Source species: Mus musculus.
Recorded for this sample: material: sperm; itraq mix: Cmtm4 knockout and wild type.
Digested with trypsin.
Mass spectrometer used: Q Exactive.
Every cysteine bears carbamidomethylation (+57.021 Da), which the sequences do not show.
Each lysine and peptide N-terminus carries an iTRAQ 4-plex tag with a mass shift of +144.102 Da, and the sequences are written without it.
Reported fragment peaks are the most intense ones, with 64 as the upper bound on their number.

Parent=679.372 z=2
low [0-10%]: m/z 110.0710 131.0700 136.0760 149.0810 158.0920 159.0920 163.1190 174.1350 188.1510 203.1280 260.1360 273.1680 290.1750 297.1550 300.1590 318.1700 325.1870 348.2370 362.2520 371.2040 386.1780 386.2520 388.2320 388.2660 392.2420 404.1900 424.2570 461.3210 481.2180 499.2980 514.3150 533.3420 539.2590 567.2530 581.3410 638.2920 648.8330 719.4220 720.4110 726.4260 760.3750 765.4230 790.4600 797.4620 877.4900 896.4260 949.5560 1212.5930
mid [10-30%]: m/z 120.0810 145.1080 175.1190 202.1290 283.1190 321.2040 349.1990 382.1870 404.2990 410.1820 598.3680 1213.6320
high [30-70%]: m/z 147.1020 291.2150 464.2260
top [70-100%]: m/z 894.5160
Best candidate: GFDPAQPLNVR
Est. probability: 0.99
Modifications: only the fixed ones; Formula: C58[13C]3H96N17[15N]O17; Intensity explained: 50%; Backbone bonds with an ion: 8 of 10; Protein match: Nuclear pore complex protein Nup160 (Nup160, Q9Z0W3); Observed mass: 1356.729 Da
Interpreted peaks: 120.0810 immonium F | 145.1080 cleaved tag | 158.0920 y_1-NH3 | 174.1350 a_1 | 175.1190 y_1 | 202.1290 b_1 | 297.1550 PAQ internal | 321.2040 a_2 | 325.1870 PLN internal | 349.1990 b_2 | 371.2040 y_3-NH3 | 388.2320 y_3 | 424.2570 PLNV internal | 464.2260 b_3 | 581.3410 y_5-NH3 | 598.3680 y_5 | 726.4260 y_6 | 760.3750 b_6 | 797.4620 y_7 | 877.4900 y_8-NH3 | 894.5160 y_8